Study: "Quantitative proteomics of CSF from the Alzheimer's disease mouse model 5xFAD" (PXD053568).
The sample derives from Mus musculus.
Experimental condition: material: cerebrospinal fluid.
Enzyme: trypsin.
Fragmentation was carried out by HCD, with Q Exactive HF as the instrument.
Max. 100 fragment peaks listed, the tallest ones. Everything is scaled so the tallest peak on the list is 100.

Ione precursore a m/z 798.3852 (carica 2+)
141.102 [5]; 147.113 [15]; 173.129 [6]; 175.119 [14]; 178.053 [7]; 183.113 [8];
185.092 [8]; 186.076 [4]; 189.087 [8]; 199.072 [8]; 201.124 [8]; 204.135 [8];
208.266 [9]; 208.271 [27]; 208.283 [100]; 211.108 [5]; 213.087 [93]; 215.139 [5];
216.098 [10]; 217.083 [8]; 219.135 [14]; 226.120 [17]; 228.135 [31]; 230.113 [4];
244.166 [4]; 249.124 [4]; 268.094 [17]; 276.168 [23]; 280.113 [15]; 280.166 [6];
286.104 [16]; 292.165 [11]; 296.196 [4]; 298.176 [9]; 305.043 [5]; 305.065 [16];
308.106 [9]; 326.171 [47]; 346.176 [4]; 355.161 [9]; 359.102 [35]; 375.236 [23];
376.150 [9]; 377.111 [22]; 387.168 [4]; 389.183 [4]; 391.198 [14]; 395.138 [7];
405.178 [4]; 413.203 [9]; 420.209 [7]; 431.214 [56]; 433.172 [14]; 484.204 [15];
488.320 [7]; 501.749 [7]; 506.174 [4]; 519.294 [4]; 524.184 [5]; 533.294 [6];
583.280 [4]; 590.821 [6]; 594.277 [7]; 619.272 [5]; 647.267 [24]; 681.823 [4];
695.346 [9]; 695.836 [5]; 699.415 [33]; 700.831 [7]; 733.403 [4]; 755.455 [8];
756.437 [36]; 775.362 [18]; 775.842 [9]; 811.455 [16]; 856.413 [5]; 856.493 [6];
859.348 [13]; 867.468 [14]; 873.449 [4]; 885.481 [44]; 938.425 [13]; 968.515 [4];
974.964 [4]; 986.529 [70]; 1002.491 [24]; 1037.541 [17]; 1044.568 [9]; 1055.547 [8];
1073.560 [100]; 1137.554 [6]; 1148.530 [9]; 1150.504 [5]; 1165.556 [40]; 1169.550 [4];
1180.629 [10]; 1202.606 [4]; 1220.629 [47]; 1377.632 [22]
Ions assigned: 219.14 (y(2)) | 431.21 (y(4)) | 594.28 (y(5)) | 228.14 (b(2)) | 391.20 (b(3)) | 519.29 (b(4)) | 873.45 (b(7)) | 1002.49 (b(8)) | 501.75 (b(8)++) | 1165.56 (b(9)) | 583.28 (b(9)++) | 1377.63 (b(11)) | 201.12 (y(2)-H2O) | 413.20 (y(4)-H2O) | 211.11 (b(2)-NH3) | 1148.53 (b(9)-NH3) | 1137.55 (a(9))
Leading candidate: LNYKPQEEYPDLS [99%]
Elemental formula: C72H106N16O25 | Calculated mass: 1594.7515 Da | Mass error: +2.7 ppm | Backbone bonds with an ion: 7 of 12 | Protein's organism: Mus musculus | Measured neutral mass: 1594.756 Da | Specificity: one end was not made by the enzyme